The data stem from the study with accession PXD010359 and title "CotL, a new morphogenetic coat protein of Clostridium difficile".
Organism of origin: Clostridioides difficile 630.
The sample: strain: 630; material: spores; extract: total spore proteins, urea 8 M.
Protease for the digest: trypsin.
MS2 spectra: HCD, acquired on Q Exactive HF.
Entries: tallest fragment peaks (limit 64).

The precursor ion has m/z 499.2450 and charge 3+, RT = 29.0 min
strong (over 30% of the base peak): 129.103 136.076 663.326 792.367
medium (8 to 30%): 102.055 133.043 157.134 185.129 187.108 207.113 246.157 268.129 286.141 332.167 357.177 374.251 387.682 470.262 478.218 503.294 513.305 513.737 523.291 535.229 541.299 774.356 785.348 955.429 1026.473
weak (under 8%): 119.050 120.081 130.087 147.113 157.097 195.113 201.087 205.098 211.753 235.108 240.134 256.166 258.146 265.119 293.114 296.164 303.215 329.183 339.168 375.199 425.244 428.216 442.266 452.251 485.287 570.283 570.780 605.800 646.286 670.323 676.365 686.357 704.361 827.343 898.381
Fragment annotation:
* 147.113 = y(1)
* 303.215 = y(2)
* 374.251 = y(3)
* 503.294 = y(4)
* 663.326 = y(5)
* 332.167 = y(5)^2
* 792.367 = y(6)
* 955.429 = y(7)
* 478.218 = y(7)^2
* 1026.473 = y(8)
* 513.737 = y(8)^2
* 570.283 = y(9)^2
* 605.800 = y(10)^2
* 670.323 = y(11)^2
* 157.097 = b(1)
* 286.141 = b(2)
* 357.177 = b(3)
* 470.262 = b(4)
* 541.299 = b(5)
* 704.361 = b(6)
* 130.087 = y(1)-NH3
* 485.287 = y(4)-H2O
* 774.356 = y(6)-H2O
* 387.682 = y(6)-H2O^2
* 268.129 = b(2)-H2O
* 339.168 = b(3)-H2O
* 452.251 = b(4)-H2O
* 523.291 = b(5)-H2O
* 686.357 = b(6)-H2O
* 129.103 = a(1)
* 258.146 = a(2)
* 329.183 = a(3)
* 442.266 = a(4)
* 513.305 = a(5)
* 676.365 = a(6)
* 157.134 = internal AL-CO
* 185.129 = internal AL
* 201.087 = internal EA
* 207.113 = internal AY-CO
* 235.108 = internal AY
* 256.166 = internal ALA
* 265.119 = internal YE-CO
* 293.114 = internal YE
* 102.055 = imm E
* 133.043 = imm C(cam)
* 136.076 = imm Y
* 570.780 = y(9)^2 13C
Proposed peptides:
#1 (+27.99)-KEALAYEC(+57.02)EARK (90%)
Molecular formula: C63H102N18O22S
Theoretical neutral mass: 1494.7137 Da
Mass error: -0.3 ppm
Intensity explained: 85%
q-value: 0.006
Protein match: Uncharacterized protein (CD630_15810, Q186D6)
Protein positions: 84-95
Residues whose order the peaks leave open: none